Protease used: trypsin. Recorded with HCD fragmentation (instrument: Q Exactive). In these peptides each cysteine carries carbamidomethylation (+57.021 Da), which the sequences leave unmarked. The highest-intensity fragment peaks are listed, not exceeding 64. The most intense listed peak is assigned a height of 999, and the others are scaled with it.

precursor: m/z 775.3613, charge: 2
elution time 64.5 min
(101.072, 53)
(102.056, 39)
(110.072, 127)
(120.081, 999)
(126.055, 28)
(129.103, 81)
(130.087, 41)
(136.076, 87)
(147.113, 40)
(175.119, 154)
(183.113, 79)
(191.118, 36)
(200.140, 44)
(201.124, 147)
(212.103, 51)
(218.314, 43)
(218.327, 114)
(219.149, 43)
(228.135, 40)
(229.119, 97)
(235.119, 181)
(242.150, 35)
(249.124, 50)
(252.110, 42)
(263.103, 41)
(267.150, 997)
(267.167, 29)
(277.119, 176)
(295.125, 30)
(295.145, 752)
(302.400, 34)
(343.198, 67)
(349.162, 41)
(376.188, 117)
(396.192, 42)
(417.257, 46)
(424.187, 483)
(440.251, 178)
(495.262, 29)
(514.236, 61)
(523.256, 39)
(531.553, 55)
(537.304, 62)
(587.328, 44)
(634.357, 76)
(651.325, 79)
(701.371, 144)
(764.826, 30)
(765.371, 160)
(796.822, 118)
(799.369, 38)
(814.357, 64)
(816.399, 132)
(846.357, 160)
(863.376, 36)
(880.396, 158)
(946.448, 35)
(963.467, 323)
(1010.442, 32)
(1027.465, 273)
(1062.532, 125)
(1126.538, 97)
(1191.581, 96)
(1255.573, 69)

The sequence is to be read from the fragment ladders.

Precursor record: m/z 775.3613 | charge 2+ | neutral mass 1548.708 Da.

y series, read from the C-terminus, starting from water plus a proton (19.018):
y1 175.119: +156.101 = R
y ion 417.257: +242.138 = a gap, perhaps E + L/I, or K + N
y ion 651.325: +234.068 = a gap, perhaps M(+15.99) + S
y ion 765.371: +114.046 = N
y ion 880.396: +115.025 = D
y ion 1027.465: +147.069 = F
y ion 1126.538: +99.073 = V
y ion 1255.573: +129.035 = E
Gap from the last y ion to MH+: 294.14 = a mass that would fit F + F

b ladder (N-terminus first), start = proton (1.007):
b2 295.145: +294.138 = a mass that would fit F + F
b3 424.187: +129.042 = E
b4 523.256: +99.069 = V

Result: [294.138]EVFDN[234.068][242.138]R, incomplete where a mass is shown.

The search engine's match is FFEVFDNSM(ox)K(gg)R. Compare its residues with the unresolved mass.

FF weighs 294.137, for the gap of 294.138.
SM(ox) weighs 234.067, for the gap of 234.068.
K(gg) weighs 242.138, for the gap of 242.138.
Total: 1548.703 Da calculated, 1548.708 Da from the precursor.

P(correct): 0.99
Fragment assignments: 102.056 = imm E, 120.081 = imm F, 175.119 = y1, 201.124 = internal EV-CO, 229.119 = internal EV, 249.124 = internal FE-CO, 263.103 = internal FD, 267.150 = a2, 277.119 = internal FE, 295.145 = b2, 376.188 = internal FEV, 396.192 = a3, 417.257 = y2, 424.187 = b3, 495.262 = a4, 514.236 = y7++, 523.256 = b4, 587.328 = y4-CH4SO, 651.325 = y4, 701.371 = y5-CH4SO, 765.371 = y5, 816.399 = y6-CH4SO, 863.376 = y6-NH3, 880.396 = y6, 963.467 = y7-CH4SO, 1010.442 = y7-NH3, 1027.465 = y7, 1062.532 = y8-CH4SO, 1126.538 = y8, 1191.581 = y9-CH4SO, 1255.573 = y9